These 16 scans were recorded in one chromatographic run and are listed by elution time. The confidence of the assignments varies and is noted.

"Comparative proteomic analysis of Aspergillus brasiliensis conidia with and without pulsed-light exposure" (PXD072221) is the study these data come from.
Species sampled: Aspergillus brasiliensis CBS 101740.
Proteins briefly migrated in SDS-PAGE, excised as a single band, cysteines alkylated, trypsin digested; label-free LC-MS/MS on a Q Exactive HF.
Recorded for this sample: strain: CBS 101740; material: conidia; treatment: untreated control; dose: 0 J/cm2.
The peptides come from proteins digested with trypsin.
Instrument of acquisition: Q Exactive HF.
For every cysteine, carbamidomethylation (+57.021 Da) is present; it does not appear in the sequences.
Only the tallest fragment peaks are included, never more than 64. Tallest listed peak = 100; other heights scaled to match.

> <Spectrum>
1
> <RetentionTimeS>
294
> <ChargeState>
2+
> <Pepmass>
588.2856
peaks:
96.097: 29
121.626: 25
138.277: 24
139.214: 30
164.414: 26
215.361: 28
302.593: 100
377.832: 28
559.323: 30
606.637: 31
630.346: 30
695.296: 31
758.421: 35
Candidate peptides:
* SSNEGAAAAAAQK: probable, 90%
From protein: Uncharacterized protein (ASPBRDRAFT_141046, A0A1L9V0J0)
Location: 484-496
Precursor neutral mass: 1174.557 Da
Residues the ladder does not order: S1-E4, G5-A6, A8-K13
Peak labels: y6 at 559.32, y7 at 630.35, y9 at 758.42

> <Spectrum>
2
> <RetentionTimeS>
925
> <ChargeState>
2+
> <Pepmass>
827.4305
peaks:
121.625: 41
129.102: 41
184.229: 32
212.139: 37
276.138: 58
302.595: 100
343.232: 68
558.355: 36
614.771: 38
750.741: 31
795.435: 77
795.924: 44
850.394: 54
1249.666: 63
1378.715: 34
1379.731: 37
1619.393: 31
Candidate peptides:
* M[Oxidation]KETAENYLSKPVK: probable, 90%
From protein: Iron-sulfur cluster biogenesis chaperone, mitochondrial (ASPBRDRAFT_43214, A0A1L9UJH7)
Location: 165-178
Precursor neutral mass: 1652.846 Da
Residues the ladder does not order: M1-K2, T4-L9, S10-K11, P12-K14
Peak labels: y1-18 at 129.10, b2-64 at 212.14, b2 at 276.14, y3 at 343.23, y5 at 558.36, y11 at 1249.67, y12 at 1378.72

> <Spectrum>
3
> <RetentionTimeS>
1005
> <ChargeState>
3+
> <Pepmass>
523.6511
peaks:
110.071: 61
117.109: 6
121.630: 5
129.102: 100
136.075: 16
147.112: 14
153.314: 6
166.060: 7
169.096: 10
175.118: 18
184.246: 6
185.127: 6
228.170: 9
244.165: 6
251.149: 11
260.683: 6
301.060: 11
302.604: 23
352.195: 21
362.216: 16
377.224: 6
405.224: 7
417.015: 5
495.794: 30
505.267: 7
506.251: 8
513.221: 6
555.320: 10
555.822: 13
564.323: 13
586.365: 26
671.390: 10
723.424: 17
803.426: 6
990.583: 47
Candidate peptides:
* VKTLHPAVHGGILAR: probable, 90%
From protein: MGS-like domain-containing protein (ASPBRDRAFT_44222, A0A1L9UI06)
Location: 65-79
Precursor neutral mass: 1567.931 Da
Residues the ladder does not order: V1-K2, T3-L4, P6-V8, G10-A14
Peak labels: immonium H at 110.07, internal PA at 169.10, y1 at 175.12, internal LA at 185.13, b2 at 228.17, internal LH at 251.15, internal TLH at 352.20, y7^2+ at 362.22, internal HPAV at 405.22, y10^2+ at 495.79, y11^2+ at 564.32, y6 at 586.37, y13^2+ at 671.39, y7 at 723.42, y10 at 990.58

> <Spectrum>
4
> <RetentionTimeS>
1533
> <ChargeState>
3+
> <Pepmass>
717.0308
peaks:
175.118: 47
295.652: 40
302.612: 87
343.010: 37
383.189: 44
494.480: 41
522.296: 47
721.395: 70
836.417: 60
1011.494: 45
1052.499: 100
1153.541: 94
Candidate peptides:
* KPDAVVEEKTSEDQAALYR: probable, 90%
From protein: Peroxisomal hydratase-dehydrogenase-epimerase (ASPBRDRAFT_36029, A0A1L9UYQ0)
Location: 781-799
Precursor neutral mass: 2148.071 Da
Residues the ladder does not order: K1-K9, S11-E12, Q14-A15, A16-Y18
Peak labels: y1 at 175.12, internal PDAV at 383.19, y4 at 522.30, y6 at 721.40, y7 at 836.42, y9 at 1052.50, y10 at 1153.54

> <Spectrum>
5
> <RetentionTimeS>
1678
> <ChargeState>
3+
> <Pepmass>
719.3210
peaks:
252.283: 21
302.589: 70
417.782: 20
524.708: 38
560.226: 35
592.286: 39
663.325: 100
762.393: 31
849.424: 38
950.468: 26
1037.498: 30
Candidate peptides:
* SQSHM[Oxidation]AFENASTSVAASQMR: probable, 90%
From protein: UTP--glucose-1-phosphate uridylyltransferase (ASPBRDRAFT_59659, A0A1L9U4G0)
Location: 30-49
Precursor neutral mass: 2154.941 Da
Residues the ladder does not order: S1-N9, A16-R20
Peak labels: b9^2+ at 524.71, b10^2+ at 560.23, y5 at 592.29, y6 at 663.33, y7 at 762.39, y8 at 849.42, y9 at 950.47, y10 at 1037.50

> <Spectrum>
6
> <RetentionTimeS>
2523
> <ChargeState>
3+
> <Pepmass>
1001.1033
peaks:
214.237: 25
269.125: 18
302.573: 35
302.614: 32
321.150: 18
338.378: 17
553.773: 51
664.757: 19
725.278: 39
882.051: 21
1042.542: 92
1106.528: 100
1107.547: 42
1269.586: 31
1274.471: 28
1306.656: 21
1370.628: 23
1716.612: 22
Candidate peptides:
* [Acetyl]-ADEHETFESADAGASATYPM[Oxidation]QCSALRK: uncertain, 60%
Precursor neutral mass: 3000.288 Da
Peak labels: y9^2+ at 553.77, b6 at 725.28, y24^3+ at 882.05, y9-64 at 1042.54, y9 at 1106.53, y10 at 1269.59, b11 at 1274.47, y11-64 at 1306.66, y11 at 1370.63

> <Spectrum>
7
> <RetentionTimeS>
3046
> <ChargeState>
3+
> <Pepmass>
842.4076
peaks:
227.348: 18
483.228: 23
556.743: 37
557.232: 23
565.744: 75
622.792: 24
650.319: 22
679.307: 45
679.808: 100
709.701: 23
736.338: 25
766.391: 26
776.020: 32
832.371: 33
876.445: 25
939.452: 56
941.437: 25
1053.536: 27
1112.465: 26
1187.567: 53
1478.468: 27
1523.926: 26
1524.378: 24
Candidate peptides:
* GHLDNISNNM[Oxidation]LIGAINAENGEANK: uncertain, 60%
Precursor neutral mass: 2524.201 Da
Peak labels: b9^2+ at 483.23, b10^2+ at 556.74, b6 at 650.32, y8 at 832.37, b10 at 1112.47, y12 at 1187.57

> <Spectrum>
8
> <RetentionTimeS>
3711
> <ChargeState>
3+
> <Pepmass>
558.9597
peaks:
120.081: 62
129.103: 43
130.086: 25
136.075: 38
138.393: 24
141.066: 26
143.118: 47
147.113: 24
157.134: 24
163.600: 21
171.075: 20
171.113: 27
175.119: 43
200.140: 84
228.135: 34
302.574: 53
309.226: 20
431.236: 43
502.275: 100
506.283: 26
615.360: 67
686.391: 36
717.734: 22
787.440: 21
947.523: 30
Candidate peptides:
* NLLTCASQTAIAAANR: probable, 90%
From protein: Succinate dehydrogenase [ubiquinone] flavoprotein subunit, mitochondrial (ASPBRDRAFT_71746, A0A1L9UVK9)
Location: 569-584
Precursor neutral mass: 1673.857 Da
Residues the ladder does not order: N1-L2, L3-Q8, A13-N15
Peak labels: y1 at 175.12, a2 at 200.14, b2 at 228.14, y4 at 431.24, y5 at 502.28, y6 at 615.36, y7 at 686.39, y8 at 787.44

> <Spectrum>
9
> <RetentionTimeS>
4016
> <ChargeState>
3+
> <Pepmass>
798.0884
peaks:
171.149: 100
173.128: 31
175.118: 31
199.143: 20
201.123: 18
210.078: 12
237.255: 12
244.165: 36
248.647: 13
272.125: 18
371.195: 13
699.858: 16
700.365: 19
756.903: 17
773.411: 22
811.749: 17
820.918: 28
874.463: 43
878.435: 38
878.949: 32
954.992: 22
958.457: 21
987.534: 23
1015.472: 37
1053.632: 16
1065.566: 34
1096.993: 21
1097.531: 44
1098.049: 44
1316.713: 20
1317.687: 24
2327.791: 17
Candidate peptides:
* VVGDLAQFM[Oxidation]VSNKLTAEDVIAR: probable, 90%
From protein: Pyruvate carboxylase (ASPBRDRAFT_127560, A0A1L9UI34)
Location: 925-946
Precursor neutral mass: 2391.243 Da
Residues the ladder does not order: G3-D4, A6-V10, S11-K13, A16-A21
Peak labels: a2 at 171.15, y1 at 175.12, b2 at 199.14, internal VGD at 272.13, b4 at 371.20, y7 at 773.41, y8 at 874.46, y17^2+ at 954.99, y9 at 987.53, y12 at 1316.71

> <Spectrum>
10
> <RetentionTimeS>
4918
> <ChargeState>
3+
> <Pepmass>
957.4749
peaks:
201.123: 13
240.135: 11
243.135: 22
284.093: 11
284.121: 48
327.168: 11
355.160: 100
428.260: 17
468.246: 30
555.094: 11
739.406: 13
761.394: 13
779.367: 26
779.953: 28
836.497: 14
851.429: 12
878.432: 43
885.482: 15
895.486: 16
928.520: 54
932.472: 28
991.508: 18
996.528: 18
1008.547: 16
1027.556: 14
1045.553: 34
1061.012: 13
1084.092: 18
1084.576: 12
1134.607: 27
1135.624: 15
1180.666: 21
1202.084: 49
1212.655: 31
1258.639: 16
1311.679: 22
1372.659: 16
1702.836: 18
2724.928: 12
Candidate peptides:
* DPAAIPWSTTGAEYVVESTGVFTTKDK: probable, 90%
From protein: Glyceraldehyde-3-phosphate dehydrogenase (ASPBRDRAFT_196232, A0A1L9UKG1)
Location: 80-106
Precursor neutral mass: 2869.403 Da
Residues the ladder does not order: D1-A3, P6-A12, E13-V15, V16-S18, G20-V21, F22-K27
Peak labels: internal PAA at 240.14, b3 at 284.12, a4 at 327.17, b4 at 355.16, b5 at 468.25, y6 at 739.41, y16-18^2+ at 878.43, y8 at 895.49, y9 at 996.53, y22^2+ at 1202.08, y23^2+ at 1258.64, y12 at 1311.68, y15 at 1702.84

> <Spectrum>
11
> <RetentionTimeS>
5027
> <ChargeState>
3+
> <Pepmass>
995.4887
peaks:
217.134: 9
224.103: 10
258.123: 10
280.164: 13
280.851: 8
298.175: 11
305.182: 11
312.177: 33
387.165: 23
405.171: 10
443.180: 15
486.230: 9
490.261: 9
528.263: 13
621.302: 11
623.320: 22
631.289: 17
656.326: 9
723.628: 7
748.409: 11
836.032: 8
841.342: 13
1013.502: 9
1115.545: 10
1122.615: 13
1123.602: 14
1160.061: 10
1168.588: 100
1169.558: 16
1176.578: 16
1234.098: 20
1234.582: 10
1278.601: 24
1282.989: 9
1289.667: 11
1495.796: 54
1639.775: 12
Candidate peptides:
* YGPSLMPGGNEEAWPYIKDVFQSISAK: uncertain, 60%
Precursor neutral mass: 2983.444 Da
Peak labels: internal AW at 258.12, internal PSL-18 at 280.16, internal PSL at 298.18, y3 at 305.18, b4-18 at 387.17, b4 at 405.17, internal KDVF at 490.26, b6-18 at 631.29, y13^2+ at 748.41, y10 at 1122.62, y21-17^2+ at 1160.06, y21^2+ at 1168.59, y22^2+ at 1234.10, y13 at 1495.80

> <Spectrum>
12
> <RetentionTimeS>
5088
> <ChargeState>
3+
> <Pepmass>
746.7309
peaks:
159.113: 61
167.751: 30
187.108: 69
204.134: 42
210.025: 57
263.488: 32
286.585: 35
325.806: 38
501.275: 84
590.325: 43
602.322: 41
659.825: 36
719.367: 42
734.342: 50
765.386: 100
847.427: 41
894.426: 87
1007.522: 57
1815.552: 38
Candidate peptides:
* APHEAIDLISALLEYTPTQR: probable, 90%
From protein: Protein kinase domain-containing protein (ASPBRDRAFT_198794, A0A1L9UC55)
Location: 287-306
Precursor neutral mass: 2237.171 Da
Residues the ladder does not order: A1-D7, I9-L13, P17-R20
Peak labels: y4 at 501.28, y5 at 602.32, b7 at 734.34, y6 at 765.39, b8 at 847.43, y7 at 894.43

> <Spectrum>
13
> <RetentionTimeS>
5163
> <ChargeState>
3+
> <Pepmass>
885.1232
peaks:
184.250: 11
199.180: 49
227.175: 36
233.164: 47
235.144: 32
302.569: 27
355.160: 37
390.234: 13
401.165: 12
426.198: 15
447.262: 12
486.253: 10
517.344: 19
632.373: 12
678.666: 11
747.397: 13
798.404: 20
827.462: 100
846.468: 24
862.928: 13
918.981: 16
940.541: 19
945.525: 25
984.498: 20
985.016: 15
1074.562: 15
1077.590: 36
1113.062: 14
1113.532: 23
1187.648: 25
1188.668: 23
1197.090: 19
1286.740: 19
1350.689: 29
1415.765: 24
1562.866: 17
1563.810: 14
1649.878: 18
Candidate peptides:
* FLPAADAMLEMICIHLPSPVTAQK: probable, 90%
From protein: Elongation factor 2 (ASPBRDRAFT_400991, A0A1L9UWY7)
Location: 316-339
Precursor neutral mass: 2652.348 Da
Residues the ladder does not order: F1-L2, P3-A4, A5-A7, L9-I12, C13-I14, P17-V20, T21-K24
Peak labels: a2 at 233.16, internal PAAD at 355.16, internal PAADA at 426.20, y4 at 447.26, y22^3+ at 798.40, y8 at 827.46, y16^2+ at 918.98, y9 at 940.54, y17^2+ at 984.50, y10 at 1077.59, y20^2+ at 1113.06, y22^2+ at 1197.09, y12 at 1350.69
Another precursor seems to contribute: LIYVDDGILSFEVLEVVDDKTIR (3+), giving b2 at 227.18, b3 at 390.23, y4 at 517.34, y5 at 632.37, y6 at 747.40, y7 at 846.47, y8 at 945.53, y10 at 1187.65, y12 at 1415.77

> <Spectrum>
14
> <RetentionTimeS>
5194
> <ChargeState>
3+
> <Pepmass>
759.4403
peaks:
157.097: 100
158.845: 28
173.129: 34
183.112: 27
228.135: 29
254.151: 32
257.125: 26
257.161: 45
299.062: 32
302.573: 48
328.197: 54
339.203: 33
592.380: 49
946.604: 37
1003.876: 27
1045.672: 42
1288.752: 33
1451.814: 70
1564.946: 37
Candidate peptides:
* GVAGAGVLSIYDQVQLILFGKK: probable, 90%
From protein: ADP/ATP translocase (ASPBRDRAFT_44794, A0A1L9UFY7)
Location: 240-261
Precursor neutral mass: 2275.299 Da
Residues the ladder does not order: G1-V2, G4-I10, D12-Q13, Q15-I17, L18-K22
Peak labels: b2 at 157.10, b3 at 228.14, internal AGAG at 257.13, y5 at 592.38, y8 at 946.60, y9 at 1045.67, y11 at 1288.75, y12 at 1451.81

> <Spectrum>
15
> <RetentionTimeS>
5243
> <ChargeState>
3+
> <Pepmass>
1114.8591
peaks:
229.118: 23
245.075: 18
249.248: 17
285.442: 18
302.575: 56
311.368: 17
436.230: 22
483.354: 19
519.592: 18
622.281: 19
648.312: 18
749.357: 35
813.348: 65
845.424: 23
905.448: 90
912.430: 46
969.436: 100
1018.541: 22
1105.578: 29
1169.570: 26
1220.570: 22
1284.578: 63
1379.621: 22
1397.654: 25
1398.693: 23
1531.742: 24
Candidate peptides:
* EKMDLIDLDEDTIDAEVLDSLGVTM[Oxidation]ENFR: probable, 90%
From protein: Cell division control protein 48 (ASPBRDRAFT_59151, A0A1L9U660)
Location: 443-471
Precursor neutral mass: 3341.555 Da
Residues the ladder does not order: E1-I13, D14-V17, S20-L21, T24-E26, N27-R29
Peak labels: internal DL at 229.12, internal DE at 245.08, y3 at 436.23, y5-64 at 648.31, y6-64 at 749.36, y6 at 813.35, y8-64 at 905.45, y7 at 912.43, y8 at 969.44, y10 at 1169.57, y11 at 1284.58, y12 at 1397.65, b13 at 1531.74

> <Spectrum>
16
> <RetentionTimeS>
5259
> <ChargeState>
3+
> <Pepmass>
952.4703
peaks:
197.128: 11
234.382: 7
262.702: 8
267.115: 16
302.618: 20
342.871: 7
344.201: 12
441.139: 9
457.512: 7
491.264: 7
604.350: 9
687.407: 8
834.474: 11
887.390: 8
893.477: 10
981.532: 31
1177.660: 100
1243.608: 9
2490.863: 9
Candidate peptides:
* MYTAEGNWDIVGNNIPVFFIQDAIK: uncertain, 60%
Precursor neutral mass: 2854.389 Da
Peak labels: internal PV at 197.13, a2 at 267.12, y6^2+ at 344.20, y8^2+ at 491.26, internal PVFFI at 604.35, y6 at 687.41, y7 at 834.47, y8 at 981.53, y10 at 1177.66